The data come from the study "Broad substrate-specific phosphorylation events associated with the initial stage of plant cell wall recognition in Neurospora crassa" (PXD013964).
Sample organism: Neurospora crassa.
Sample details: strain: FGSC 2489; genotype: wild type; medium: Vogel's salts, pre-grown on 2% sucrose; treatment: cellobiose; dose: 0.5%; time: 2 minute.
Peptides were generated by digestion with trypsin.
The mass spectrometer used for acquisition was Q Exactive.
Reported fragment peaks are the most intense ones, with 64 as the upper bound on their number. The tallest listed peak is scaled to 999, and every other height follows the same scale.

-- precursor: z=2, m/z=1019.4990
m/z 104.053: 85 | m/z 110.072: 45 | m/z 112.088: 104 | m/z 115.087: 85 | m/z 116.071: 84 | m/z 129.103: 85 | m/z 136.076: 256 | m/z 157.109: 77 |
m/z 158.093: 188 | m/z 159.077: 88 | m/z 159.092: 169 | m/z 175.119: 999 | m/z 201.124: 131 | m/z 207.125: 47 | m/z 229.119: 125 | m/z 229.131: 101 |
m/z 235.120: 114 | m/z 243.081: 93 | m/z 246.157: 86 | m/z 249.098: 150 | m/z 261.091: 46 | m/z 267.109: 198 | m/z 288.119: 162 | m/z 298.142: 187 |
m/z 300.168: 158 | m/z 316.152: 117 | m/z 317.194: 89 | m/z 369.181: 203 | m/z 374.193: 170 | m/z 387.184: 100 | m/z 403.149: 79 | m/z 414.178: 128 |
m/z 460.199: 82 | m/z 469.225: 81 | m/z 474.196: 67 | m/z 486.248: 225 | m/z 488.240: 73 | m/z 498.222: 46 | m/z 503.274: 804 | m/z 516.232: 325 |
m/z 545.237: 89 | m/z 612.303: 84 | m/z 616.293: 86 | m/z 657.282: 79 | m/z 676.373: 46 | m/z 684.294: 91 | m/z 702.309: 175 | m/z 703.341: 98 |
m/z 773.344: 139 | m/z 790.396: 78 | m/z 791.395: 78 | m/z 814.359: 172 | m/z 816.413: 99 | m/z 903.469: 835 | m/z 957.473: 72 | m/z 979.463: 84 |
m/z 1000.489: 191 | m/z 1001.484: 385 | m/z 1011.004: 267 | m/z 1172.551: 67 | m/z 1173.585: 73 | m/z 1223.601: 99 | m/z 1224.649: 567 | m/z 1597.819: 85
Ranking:
  (ac)-SMYPHRPIAGAPIQNMGR (low)
Precursor neutral mass: 2036.983 Da
Annotation:
| m/z | ion |
|---|---|
| 104.053 | imm. M |
| 110.072 | imm. H |
| 112.088 | imm. R-NH3 |
| 136.076 | imm. Y |
| 157.109 | y1-H2O |
| 158.093 | y1-NH3 |
| 175.119 | y1 |
| 243.081 | b2-H2O |
| 261.091 | b2 |
| 460.199 | y4-NH3 |
| 612.303 | b11^2 |
| 814.359 | b6 |
| 1011.004 | prec-NH3^2 |
| 1223.601 | b11 |
| 1224.649 | y12 |
| 1597.819 | y15-NH3 |